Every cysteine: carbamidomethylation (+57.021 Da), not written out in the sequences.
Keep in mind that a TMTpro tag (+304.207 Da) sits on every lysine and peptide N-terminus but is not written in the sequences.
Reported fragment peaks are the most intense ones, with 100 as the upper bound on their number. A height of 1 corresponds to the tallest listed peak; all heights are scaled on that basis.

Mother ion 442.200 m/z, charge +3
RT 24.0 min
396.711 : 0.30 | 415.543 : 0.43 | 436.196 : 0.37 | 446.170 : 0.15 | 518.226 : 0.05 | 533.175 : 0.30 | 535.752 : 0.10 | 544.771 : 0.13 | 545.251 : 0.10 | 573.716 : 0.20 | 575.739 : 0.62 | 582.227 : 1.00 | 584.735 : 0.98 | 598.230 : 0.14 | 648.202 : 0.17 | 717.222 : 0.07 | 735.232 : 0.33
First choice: ERSDY(+79.97)DR - 0.95
Calculated monoisotopic mass: 1323.5781 Da; Intensity explained: 43%; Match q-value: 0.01; Source protein: Serrate RNA effector molecule homolog (SRRT, Q9BXP5); Protein's organism: Homo sapiens; Measured neutral mass: 1323.578 Da
Fragment ions: 575.739 = b6(2+), 436.196 = p-H2O(3+), 735.232 = y5, 396.711 = b4(2+), 533.175 = y3, 648.202 = y4, 446.170 = y6(2+), 717.222 = y5-H2O, 518.226 = b5(2+)

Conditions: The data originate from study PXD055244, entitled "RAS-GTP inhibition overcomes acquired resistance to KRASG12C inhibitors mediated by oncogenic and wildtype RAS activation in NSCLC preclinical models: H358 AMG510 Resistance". The sample analysed here came from Homo sapiens. Recorded for this sample: strain: NCI-H358; material: cells; mixed: parental and AMG510-resistant cells, untreated or AMG510-treated, 3 replicates each. The sample was digested using trypsin. For these measurements the instrument was Q Exactive.